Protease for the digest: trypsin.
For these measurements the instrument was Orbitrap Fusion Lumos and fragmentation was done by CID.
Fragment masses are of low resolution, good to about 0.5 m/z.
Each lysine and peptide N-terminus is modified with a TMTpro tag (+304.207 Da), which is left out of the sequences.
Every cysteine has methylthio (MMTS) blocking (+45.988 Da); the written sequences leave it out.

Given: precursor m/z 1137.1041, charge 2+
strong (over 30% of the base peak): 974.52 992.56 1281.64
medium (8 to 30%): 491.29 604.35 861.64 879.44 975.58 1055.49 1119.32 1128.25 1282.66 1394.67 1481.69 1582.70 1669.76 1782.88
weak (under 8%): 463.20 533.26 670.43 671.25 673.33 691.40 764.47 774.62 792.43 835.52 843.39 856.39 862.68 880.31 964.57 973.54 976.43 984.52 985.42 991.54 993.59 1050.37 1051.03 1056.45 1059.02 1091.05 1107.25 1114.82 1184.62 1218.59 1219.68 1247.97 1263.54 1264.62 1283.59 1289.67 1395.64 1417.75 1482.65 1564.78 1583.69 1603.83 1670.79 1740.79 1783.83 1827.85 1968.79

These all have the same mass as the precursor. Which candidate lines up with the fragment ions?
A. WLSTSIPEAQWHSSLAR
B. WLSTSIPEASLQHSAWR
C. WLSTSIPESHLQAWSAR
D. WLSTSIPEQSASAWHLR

It is A, WLSTSIPEAQWHSSLAR.

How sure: 99%
Ion assignments:
533.26: y5
670.43: y6
856.39: y7
984.52: y8
1055.49: y9
1281.64: y11
1394.67: y12
1481.69: y13
1582.70: y14
1669.76: y15
1782.88: y16
491.29: b1
604.35: b2
691.40: b3
792.43: b4
879.44: b5
992.56: b6
1218.59: b8
1289.67: b9
1417.75: b10
1603.83: b11
1740.79: b12
1827.85: b13
1263.54: y11-H2O
1564.78: y14-H2O
673.33: b3-H2O
974.52: b6-H2O
463.20: a1
764.47: a4
964.57: a6
1128.25: parent-H2O^2+
671.25: y6 13C
880.31: b5 13C
975.58: b6-H2O 13C
985.42: y8 13C
993.59: b6 13C
1056.45: y9 13C
1219.68: b8 13C
1282.66: y11 13C
1395.64: y12 13C
1482.65: y13 13C
1583.69: y14 13C
1670.79: y15 13C
1783.83: y16 13C